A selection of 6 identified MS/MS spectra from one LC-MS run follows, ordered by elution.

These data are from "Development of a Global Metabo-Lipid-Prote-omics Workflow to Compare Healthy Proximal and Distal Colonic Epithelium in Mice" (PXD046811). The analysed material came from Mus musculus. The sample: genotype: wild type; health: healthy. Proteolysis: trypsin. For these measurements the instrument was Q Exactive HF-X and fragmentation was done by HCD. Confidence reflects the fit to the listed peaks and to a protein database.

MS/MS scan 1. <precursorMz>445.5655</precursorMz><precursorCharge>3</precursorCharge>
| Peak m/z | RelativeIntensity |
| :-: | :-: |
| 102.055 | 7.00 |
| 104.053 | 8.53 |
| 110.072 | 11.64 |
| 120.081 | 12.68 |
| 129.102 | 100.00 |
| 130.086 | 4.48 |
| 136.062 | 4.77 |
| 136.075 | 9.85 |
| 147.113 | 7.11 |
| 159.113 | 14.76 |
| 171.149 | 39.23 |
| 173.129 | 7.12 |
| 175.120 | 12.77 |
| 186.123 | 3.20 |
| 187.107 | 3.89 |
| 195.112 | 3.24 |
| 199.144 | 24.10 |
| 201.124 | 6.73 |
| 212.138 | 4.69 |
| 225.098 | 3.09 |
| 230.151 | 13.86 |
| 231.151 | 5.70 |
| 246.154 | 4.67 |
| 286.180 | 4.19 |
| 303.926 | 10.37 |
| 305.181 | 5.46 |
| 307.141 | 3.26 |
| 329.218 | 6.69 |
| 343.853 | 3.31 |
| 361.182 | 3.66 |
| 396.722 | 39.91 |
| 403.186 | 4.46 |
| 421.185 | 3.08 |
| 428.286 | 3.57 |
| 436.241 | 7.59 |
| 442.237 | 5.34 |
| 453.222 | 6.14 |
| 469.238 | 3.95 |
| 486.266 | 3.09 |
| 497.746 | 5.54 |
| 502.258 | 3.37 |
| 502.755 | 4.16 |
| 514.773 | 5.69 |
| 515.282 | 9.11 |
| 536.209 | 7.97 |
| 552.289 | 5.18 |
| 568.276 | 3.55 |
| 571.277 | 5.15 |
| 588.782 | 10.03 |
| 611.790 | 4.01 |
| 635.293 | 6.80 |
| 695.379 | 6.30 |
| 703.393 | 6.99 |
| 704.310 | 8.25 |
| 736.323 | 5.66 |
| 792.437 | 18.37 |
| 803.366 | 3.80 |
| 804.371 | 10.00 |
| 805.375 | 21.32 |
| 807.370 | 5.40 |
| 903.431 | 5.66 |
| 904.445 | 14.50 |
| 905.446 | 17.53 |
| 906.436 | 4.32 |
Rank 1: GKVNSITVDNC[+57.0215]K
Confidence: 0.90
Chemical formula: C54H95N17O20S
Precursor mass error: +6.5 ppm
Bond coverage: 8 of 11
Species: Mus musculus
Neutral mass: 1333.675 Da
Peaks accounted for:
ion	m/z
y1	147.113
y2	307.141
y3	421.185
y4	536.209
y5	635.293
y6	736.323
b2	186.123
b5	486.266
b10 2+	514.773
y1-H2O	129.102
y1-NH3	130.086
b5-NH3	469.238

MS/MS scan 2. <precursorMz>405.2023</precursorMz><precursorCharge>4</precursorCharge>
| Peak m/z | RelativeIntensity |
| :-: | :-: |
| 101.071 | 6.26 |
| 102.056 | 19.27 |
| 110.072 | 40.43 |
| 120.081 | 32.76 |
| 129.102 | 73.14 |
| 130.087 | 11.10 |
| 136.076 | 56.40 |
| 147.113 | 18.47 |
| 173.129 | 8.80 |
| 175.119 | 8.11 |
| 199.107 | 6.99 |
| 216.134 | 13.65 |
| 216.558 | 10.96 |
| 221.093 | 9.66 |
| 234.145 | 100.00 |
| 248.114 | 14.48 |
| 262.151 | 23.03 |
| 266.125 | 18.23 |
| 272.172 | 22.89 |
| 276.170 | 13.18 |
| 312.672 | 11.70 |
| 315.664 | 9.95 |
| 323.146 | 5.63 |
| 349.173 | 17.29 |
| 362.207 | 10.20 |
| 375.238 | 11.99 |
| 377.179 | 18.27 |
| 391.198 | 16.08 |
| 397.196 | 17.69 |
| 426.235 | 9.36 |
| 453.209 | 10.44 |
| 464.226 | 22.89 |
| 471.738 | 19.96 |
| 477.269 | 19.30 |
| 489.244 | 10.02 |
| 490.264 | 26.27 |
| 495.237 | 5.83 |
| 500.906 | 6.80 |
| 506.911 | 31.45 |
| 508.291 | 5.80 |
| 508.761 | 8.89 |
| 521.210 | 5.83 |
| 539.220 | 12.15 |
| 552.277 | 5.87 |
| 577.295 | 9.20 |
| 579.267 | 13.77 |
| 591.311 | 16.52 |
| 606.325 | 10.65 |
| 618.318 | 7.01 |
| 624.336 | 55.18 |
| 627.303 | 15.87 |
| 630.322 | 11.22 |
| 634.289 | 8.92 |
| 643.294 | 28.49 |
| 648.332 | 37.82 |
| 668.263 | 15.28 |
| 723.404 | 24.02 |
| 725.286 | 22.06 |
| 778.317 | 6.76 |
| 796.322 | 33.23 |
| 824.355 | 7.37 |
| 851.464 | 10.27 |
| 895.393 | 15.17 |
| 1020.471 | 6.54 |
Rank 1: VGAHGSEEGAVFKDSK
Confidence: 0.99
Chemical formula: C69H108N20O25
Precursor mass error: +0.4 ppm
Bond coverage: 11 of 15
Species: Mus musculus
Neutral mass: 1616.780 Da
Peaks accounted for:
ion	m/z
y1	147.113
y2	234.145
y3	349.173
y4	477.269
y5	624.336
y5 2+	312.672
y6	723.404
y6 2+	362.207
y8	851.464
y8 2+	426.235
y12 2+	627.303
y13 3+	464.226
y15 3+	506.911
b9	824.355
b10	895.393
y1-NH3	130.087
y2-H2O	216.134
y5-H2O	606.325
a2	129.102
internal GAH	266.125
internal FK	276.170
internal GAHG	323.146
internal VFK	375.238
internal FKD	391.198
immonium E	102.056
immonium H	110.072
immonium F	120.081
Apparently also in the isolation window: VHSEVSSLDSR, charge 3, m/z 405.87; its peaks: y1 175.119, y2 262.151, y3 377.179, b4 453.209, y4 490.264, b5 552.277, y5 577.295

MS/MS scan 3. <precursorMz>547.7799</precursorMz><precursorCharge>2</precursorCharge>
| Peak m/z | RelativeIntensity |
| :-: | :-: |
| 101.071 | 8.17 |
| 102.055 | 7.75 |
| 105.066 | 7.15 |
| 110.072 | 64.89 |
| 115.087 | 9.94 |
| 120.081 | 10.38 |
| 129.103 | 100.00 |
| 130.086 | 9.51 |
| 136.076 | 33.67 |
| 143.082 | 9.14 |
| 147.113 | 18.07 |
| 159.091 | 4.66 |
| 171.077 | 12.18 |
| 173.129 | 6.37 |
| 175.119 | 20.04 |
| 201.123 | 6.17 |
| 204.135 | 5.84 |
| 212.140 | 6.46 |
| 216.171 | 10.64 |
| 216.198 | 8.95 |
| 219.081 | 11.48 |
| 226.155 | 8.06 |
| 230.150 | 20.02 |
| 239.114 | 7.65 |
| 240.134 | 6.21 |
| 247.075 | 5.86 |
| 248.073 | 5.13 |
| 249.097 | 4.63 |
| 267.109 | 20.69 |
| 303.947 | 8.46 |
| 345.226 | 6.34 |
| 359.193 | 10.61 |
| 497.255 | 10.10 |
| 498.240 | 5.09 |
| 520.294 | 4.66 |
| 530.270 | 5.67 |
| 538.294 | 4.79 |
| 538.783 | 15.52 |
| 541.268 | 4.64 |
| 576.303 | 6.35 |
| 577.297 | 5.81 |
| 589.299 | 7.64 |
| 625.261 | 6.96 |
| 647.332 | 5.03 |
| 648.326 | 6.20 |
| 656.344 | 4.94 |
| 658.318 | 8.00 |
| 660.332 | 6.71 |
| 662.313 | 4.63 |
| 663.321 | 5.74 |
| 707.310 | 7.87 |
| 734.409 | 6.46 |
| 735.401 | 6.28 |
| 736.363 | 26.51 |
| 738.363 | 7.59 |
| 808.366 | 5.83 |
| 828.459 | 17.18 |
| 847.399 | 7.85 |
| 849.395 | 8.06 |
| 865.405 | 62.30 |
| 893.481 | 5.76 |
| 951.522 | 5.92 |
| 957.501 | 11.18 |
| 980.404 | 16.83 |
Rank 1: TKEFEDAVR
Confidence: 0.99
Chemical formula: C47H75N13O17
Precursor mass error: +4.4 ppm
Bond coverage: 6 of 8
Species: Mus musculus
Neutral mass: 1093.545 Da
Peaks accounted for:
ion	m/z
y1	175.119
y3	345.226
y5	589.299
y6	736.363
y7	865.405
y8 2+	497.255
b2	230.150
b3	359.193
y7-H2O	847.399
b2-H2O	212.140
immonium E	102.055
immonium F	120.081

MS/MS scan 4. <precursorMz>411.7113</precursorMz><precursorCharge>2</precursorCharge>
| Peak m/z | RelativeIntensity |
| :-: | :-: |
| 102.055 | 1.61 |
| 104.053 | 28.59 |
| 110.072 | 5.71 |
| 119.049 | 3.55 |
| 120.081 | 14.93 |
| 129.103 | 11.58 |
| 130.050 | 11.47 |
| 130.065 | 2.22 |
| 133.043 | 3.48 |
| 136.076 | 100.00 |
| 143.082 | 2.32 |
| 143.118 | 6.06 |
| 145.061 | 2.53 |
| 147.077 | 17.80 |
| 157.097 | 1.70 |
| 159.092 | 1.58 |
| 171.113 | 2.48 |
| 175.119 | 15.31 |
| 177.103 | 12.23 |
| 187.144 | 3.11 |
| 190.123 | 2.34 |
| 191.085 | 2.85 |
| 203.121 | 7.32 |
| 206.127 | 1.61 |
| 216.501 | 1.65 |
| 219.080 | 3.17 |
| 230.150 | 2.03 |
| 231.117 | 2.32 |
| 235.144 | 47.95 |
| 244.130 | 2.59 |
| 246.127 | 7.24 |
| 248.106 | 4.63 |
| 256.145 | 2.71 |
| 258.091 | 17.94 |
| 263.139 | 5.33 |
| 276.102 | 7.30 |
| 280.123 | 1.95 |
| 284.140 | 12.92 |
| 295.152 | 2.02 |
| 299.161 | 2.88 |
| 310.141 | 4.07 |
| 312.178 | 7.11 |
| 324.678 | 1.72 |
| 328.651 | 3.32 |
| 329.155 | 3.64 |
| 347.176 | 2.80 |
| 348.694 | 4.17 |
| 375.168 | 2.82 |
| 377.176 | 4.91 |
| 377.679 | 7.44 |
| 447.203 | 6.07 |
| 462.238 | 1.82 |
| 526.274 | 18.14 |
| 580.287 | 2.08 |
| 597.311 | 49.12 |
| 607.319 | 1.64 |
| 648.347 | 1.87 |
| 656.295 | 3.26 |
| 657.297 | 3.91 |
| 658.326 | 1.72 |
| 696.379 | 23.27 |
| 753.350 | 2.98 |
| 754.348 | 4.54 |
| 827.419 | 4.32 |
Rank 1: TKMTEGR
Confidence: 0.85
Chemical formula: C32H59N11O12S
Precursor mass error: +1.8 ppm
Bond coverage: 3 of 6
Species: Mus musculus
Neutral mass: 821.408 Da
Peaks accounted for:
ion	m/z
y1	175.119
b2	230.150
b4	462.238
immonium E	102.055
immonium M	104.053
Apparently also in the isolation window: YVGSMVADVHR, charge 3, m/z 411.87; its peaks: b2 263.139, y2 312.178, y4 526.274, y5 597.311, y6 696.379, y7 827.419

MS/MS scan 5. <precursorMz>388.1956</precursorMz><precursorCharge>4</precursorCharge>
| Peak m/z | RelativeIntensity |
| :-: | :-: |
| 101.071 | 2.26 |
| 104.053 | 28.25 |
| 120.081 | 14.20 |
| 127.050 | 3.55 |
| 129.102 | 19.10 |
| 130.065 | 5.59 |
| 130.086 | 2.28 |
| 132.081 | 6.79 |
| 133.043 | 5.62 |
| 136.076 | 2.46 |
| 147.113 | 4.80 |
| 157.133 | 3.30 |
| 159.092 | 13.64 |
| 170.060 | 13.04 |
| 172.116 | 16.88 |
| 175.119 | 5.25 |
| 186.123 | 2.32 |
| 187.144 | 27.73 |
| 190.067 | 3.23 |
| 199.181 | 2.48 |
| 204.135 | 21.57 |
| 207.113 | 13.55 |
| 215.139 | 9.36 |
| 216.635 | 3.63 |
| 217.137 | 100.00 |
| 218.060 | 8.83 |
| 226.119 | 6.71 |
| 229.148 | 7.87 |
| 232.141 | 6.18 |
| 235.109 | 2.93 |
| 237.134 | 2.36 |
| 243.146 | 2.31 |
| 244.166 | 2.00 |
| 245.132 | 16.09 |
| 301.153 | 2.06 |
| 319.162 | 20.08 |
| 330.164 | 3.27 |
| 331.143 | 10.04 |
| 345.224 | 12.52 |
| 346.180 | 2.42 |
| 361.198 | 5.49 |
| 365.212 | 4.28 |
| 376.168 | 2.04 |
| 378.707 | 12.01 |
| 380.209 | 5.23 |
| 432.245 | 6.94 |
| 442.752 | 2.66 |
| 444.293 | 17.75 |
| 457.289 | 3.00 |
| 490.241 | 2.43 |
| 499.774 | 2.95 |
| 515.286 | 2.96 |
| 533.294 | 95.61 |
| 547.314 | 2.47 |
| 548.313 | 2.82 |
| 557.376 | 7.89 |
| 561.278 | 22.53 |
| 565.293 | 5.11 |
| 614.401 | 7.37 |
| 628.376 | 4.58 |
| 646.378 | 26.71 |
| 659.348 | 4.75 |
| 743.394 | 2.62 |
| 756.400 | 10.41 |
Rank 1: WSFMNKPSDGRPK
Confidence: 0.99
Chemical formula: C69H104N20O19S
Precursor mass error: +1.6 ppm
Bond coverage: 8 of 12
Species: Mus musculus
Neutral mass: 1548.753 Da
Peaks accounted for:
ion	m/z
y1	147.113
y2	244.166
y4	457.289
y4 2+	229.148
y6	659.348
y7	756.400
y7 2+	378.707
y8 2+	442.752
y9 2+	499.774
y10 2+	565.293
y1-H2O	129.102
y1-NH3	130.086
immonium M	104.053
immonium F	120.081
immonium W	159.092
Apparently also in the isolation window: C[+57.0215]GLVIGR, charge 2, m/z 387.72; its peaks: y1 175.119, b2 218.060, y2 232.141, b3 331.143, y3 345.224, y4 444.293, y5 557.376, y6 614.401

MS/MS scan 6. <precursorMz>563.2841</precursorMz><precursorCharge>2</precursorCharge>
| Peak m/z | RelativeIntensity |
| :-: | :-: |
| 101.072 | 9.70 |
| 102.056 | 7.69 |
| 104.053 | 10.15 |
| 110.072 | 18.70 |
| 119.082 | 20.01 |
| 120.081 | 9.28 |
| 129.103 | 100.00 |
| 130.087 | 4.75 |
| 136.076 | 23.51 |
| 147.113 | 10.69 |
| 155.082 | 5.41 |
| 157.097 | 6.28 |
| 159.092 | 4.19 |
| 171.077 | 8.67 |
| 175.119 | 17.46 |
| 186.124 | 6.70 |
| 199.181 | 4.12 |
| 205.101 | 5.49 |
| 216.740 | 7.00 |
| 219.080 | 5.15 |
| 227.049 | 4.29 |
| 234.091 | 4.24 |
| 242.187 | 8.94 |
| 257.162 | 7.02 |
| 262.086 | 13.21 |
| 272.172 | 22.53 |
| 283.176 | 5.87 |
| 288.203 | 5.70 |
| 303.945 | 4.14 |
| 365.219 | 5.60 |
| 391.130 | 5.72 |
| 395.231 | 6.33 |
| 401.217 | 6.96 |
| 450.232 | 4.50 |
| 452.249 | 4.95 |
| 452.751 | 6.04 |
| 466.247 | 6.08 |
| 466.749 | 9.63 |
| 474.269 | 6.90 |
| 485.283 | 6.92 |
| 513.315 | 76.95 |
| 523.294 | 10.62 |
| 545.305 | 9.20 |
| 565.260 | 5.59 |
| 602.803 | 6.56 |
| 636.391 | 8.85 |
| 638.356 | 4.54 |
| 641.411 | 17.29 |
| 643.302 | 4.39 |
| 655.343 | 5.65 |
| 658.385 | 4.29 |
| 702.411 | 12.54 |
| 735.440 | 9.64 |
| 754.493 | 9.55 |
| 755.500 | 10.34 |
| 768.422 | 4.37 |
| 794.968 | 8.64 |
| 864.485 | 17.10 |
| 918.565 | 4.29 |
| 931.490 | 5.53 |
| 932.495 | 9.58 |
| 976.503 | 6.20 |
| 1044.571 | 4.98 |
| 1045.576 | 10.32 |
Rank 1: TC[+57.0215]EVLQTFK
Confidence: 0.90
Chemical formula: C49H80N12O16S
Precursor mass error: +0.0 ppm
Bond coverage: 5 of 8
Neutral mass: 1124.554 Da
Peaks accounted for:
ion	m/z
y1	147.113
y3	395.231
y4	523.294
y6	735.440
y7	864.485
b2	262.086
b3	391.130
y1-H2O	129.103
y1-NH3	130.087
a2	234.091
immonium Q	101.072
immonium E	102.056
immonium F	120.081